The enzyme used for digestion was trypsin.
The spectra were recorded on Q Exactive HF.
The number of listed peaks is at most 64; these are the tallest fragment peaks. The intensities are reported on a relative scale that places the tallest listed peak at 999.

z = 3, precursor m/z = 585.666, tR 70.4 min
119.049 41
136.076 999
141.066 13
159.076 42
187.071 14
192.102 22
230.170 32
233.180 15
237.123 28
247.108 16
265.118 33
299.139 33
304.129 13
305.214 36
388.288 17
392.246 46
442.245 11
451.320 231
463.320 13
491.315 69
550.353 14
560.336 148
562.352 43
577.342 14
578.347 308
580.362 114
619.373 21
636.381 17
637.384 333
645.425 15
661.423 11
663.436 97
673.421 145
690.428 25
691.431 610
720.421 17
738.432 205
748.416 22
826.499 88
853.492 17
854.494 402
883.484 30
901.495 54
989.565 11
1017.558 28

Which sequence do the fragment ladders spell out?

A neutral mass of 1753.976 Da follows from the precursor at m/z 585.666 with charge 3+.

y-ion series, C-terminus onward, starting at 19.018 (water plus a proton):
y1 451.320: +432.302 = K(+304.21)
y2 580.362: +129.042 = E
y3 637.384: +57.022 = G
y4 738.432: +101.048 = T
y5 901.495: +163.063 = Y
Beyond the last y ion, up to the whole peptide (MH+): 853.49 = a gap, not read here

b series, N-terminal residue first, counted from a proton (1.007):
b1 392.246: +391.239 = S with the terminal +304.21
b2 491.315: +99.069 = V
b3 578.347: +87.032 = S
b4 691.431: +113.084 = L/I
b5 854.494: +163.063 = Y
b6 1017.558: +163.064 = Y

The assignment is [TMTpro]-SVSLYYTGEK[TMTpro], and calculation gives its mass as 1753.975 Da. The steps do not tell L from I, so the letters chosen there are not shown by the ladders.

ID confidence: confident, 99%
What each peak is:
Imm-Y: 136.076
internal TG-H2O: 141.066
internal TG: 159.076
internal GE: 187.071
internal YT-CO: 237.123
internal YT-H2O: 247.108
internal YT: 265.118
tag ion: 305.214
b1: 392.246
y5-H2O++: 442.245
y1: 451.320
a2: 463.320
b2: 491.315
a3: 550.353
b3-H2O: 560.336
y2-H2O: 562.352
b3: 578.347
y2: 580.362
y3-H2O: 619.373
y3: 637.384
a4: 663.436
b4-H2O: 673.421
b4: 691.431
y4-H2O: 720.421
y4: 738.432
a5: 826.499
b5: 854.494
y5-H2O: 883.484
y5: 901.495
a6: 989.565
b6: 1017.558